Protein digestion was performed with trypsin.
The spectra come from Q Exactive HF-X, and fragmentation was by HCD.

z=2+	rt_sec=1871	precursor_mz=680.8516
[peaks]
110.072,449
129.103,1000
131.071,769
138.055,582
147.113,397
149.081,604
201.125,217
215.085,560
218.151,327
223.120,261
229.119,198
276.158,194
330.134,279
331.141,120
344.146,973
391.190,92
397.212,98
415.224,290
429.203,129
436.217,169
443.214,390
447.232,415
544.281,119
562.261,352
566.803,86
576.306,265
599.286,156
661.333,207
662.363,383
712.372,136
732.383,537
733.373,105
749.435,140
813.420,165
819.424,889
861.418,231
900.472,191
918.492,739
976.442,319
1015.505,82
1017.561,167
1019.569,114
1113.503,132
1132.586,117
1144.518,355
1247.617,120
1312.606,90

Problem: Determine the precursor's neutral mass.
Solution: Applying (m/z − 1.00728) × 2 yields 1359.689 Da.

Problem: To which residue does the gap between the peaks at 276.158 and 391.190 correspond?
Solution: A difference of 115.032 is observed; it matches aspartate (D), residue mass 115.027.

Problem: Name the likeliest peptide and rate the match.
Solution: IDDVVSGVGKDEK
Confidence in the match: 99%

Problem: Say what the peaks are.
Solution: y(1) +K = 147.113 | y(2) +E = 276.158 | y(3) +D = 391.190 | y(5) +GK = 576.306 | y(7) +GV = 732.383 | y(8) +S = 819.424 | y(9) +V = 918.492 | y(10) +V = 1017.561 | y(11) +D = 1132.586 | y(11)++ = 566.803 | y(12) +D = 1247.617 | b(2) +ID = 229.119 | b(3) +D = 344.146 | b(4) +V = 443.214 | y(1)-H2O = 129.103 | y(9)-H2O = 900.472 | b(12)-NH3++ = 599.286 | a(2) = 201.125 | internal-DDV = 330.134 | internal-DDVV = 429.203

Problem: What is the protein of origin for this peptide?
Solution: T-complex protein 1 subunit gamma (PF3D7_1229500, Q8I5C4), residues 521 to 533.

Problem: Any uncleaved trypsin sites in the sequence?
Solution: 1 missed: after K10.

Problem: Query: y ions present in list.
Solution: y1, y2, y3, y5, y7, y8, y9, y10, y11 and y12.

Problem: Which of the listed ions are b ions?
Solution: b2, b3 and b4.